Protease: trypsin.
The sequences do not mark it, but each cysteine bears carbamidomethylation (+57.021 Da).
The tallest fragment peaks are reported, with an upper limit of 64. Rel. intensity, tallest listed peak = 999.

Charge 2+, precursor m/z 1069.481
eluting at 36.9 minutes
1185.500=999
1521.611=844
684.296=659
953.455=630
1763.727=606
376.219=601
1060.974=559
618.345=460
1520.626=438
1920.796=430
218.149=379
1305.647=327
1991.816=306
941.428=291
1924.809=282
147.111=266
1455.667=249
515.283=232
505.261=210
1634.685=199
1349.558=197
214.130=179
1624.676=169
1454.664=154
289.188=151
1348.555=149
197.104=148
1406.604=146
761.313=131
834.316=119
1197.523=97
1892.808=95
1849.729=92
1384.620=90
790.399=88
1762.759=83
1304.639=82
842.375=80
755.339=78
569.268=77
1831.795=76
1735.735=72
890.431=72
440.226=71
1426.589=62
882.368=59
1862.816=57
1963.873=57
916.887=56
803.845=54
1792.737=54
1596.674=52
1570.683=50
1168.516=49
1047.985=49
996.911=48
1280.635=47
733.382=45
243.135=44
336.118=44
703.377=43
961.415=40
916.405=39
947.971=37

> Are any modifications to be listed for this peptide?
None to report.

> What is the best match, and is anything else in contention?
- GRPEEDASVEDYGDLESAAK - 0.99

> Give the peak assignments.
147.111 (y1), 218.149 (y2), 289.188 (y3), 376.219 (y4), 505.261 (y5), 618.345 (y6), 733.382 (y7), 790.399 (y8), 953.455 (y9), 1197.523 (y11), 1454.664 (y14), 1924.809 (y18), 214.130 (b2), 440.226 (b4), 569.268 (b5), 684.296 (b6), 755.339 (b7), 842.375 (b8), 941.428 (b9), 1185.500 (b11), 1348.555 (b12), 1520.626 (b14), 1762.759 (b16), 1920.796 (b18), 1991.816 (b19), 197.104 (b2-NH3), 1831.795 (b17-H2O), 916.887 (b17-NH3²⁺), 1892.808 (a18), 1060.974 (p-NH3²⁺), 243.135 (int. LE), 336.118 (int. DYG), 1349.558 (b12 iso1), 1455.667 (y14 iso1)